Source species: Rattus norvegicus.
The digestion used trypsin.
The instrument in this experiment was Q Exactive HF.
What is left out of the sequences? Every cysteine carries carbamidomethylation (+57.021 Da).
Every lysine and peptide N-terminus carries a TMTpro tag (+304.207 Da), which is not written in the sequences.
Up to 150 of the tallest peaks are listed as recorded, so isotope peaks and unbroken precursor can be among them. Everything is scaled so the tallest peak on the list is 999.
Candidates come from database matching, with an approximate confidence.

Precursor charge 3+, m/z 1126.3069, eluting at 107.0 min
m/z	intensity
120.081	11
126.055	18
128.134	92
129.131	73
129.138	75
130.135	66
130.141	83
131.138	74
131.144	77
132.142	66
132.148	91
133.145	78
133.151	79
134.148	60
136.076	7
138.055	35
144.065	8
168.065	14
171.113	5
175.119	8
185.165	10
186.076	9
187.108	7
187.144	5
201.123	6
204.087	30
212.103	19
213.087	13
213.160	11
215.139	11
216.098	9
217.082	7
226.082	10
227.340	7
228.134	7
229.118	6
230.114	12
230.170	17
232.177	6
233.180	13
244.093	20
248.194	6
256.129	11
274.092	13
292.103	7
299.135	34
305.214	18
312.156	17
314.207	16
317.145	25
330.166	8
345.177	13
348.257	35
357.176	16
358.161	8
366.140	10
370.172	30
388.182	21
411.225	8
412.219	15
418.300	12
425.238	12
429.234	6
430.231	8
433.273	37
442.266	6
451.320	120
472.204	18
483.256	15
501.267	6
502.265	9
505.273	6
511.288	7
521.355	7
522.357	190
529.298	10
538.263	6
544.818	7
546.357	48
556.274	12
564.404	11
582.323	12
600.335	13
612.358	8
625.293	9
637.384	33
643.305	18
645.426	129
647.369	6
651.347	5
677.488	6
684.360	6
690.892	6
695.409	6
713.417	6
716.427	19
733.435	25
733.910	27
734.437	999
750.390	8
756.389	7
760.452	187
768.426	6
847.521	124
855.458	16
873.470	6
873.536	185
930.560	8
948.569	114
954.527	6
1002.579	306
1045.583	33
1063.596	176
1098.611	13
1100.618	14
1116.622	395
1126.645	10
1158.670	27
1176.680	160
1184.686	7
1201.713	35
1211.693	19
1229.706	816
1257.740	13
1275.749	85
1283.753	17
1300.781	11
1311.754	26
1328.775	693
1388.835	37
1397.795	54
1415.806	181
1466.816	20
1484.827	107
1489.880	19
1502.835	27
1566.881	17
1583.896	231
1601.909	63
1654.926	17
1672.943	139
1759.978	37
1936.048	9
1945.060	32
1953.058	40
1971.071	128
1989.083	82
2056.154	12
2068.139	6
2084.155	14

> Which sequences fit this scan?
1) QLVDLENLVSSVASQTLVLDTLPDAK | 99%

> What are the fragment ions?
tag reporter 128.134 | tag reporter 129.131 | tag reporter 129.138 | tag reporter 130.135 | tag reporter 130.141 | tag reporter 131.138 | tag reporter 131.144 | tag reporter 132.142 | tag reporter 132.148 | tag reporter 133.145 | tag reporter 133.151 | tag reporter 134.148 | int VA 171.113 | int LV-CO 185.165 | int VS 187.108 | int TL-CO 187.144 | int DL-CO 201.123 | int QT-H2O 212.103 | int PD 213.087 | int LV 213.160 | int TL 215.139 | int SQ 216.098 | int DT 217.082 | int EN-H2O 226.082 | int NL 228.134 | int DL 229.118 | int QT 230.114 | int EN 244.093 | int SQT-H2O 299.135 | whole tag 305.214 | int LDT-H2O 312.156 | int TLV 314.207 | int SQT 317.145 | int LDT 330.166 | int SSVA 345.177 | int LEN 357.176 | int DLE 358.161 | int ASQT 388.182 | int VLDT 429.234 | int SQTL 430.231 | b1 433.273 | int QTLV 442.266 | y1 451.320 | int DLEN 472.204 | y2 522.357 | b2 546.357 | y3 637.384 | b3 645.426 | y4-H2O 716.427 | y4 734.437 | b4 760.452 | y5 847.521 | b5 873.536 | y6-H2O 930.560 | y6 948.569 | b6 1002.579 | y7-H2O 1045.583 | y7 1063.596 | b7-H2O 1098.611 | b7 1116.622 | y8-H2O 1158.670 | y8 1176.680 | a8 1201.713 | b8-H2O 1211.693 | b8 1229.706 | y9-H2O 1257.740 | y9 1275.749 | a9 1300.781 | b9-NH3 1311.754 | b9 1328.775 | y10 1388.835 | b10-H2O 1397.795 | b10 1415.806 | b11-H2O 1484.827 | y11 1489.880 | b11 1502.835 | b12-H2O 1583.896 | b12 1601.909 | b13-H2O 1654.926 | b13 1672.943 | b14 1759.978 | b16-H2O 1971.071 | b16 1989.083 | b17-H2O 2084.155